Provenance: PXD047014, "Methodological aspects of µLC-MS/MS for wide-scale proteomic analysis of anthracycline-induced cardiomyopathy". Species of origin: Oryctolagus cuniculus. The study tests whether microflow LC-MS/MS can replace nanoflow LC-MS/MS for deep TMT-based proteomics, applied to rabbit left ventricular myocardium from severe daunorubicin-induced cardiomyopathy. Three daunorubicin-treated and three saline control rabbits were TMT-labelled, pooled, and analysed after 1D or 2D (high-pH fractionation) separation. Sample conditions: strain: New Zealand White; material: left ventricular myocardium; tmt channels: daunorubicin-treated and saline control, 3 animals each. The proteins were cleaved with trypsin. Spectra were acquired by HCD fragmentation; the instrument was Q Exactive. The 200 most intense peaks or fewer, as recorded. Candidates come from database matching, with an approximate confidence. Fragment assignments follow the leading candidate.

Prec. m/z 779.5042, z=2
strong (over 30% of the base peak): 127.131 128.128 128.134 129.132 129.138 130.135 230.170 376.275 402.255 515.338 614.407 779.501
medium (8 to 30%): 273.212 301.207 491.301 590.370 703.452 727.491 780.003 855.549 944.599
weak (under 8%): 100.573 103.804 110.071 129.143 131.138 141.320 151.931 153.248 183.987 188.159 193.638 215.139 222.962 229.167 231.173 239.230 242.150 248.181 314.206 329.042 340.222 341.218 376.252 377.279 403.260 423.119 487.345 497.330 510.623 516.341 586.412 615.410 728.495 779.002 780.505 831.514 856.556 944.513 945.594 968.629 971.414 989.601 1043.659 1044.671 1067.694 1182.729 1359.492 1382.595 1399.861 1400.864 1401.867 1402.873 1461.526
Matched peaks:
  130.14 reporter ion
  129.14 reporter ion
  129.13 reporter ion
  230.17 tag ion
  127.13 reporter ion
  128.13 reporter ion
  376.28 y1
  128.13 reporter ion
  614.41 b4
  515.34 b3
  779.50 parent^2+
  402.26 b2
  780.00 parent^2+ M+1
  301.21 b1
  855.55 b6
  727.49 b5
  944.60 y6
  491.30 y2
  273.21 a1
  590.37 y3
  703.45 y4
  968.63 b7
  615.41 b4 M+1
  242.15 int LQ
  831.51 y5
  586.41 a4
  516.34 b3 M+1
  856.56 b6 M+1
  487.35 a3
  341.22 int VLQ
  945.59 y6 M+1
  1067.69 b8
  129.14 reporter ion
  780.51 parent^2+ M+2
  728.50 b5 M+1
  215.14 int TL
  131.14 reporter ion
  497.33 b3-H2O
  1044.67 y7 M+1
  1043.66 y7
  403.26 b2 M+1
  231.17 tag ion M+1
  377.28 y1 M+1
  1182.73 b9
  314.21 int TLV
First choice: [TMT6plex]-ATLVLQIVDK[TMT6plex]
Posterior probability: 99%
Modifications: a TMT 6/10/11-plex tag on the N-terminus and a TMT 6/10/11-plex tag on K10; Share of listed intensity explained: 91%; Cleavages seen: 9 of 9; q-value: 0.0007; Species: Oryctolagus cuniculus; Neutral mass: 1556.994 Da; Stretches of unproven order: none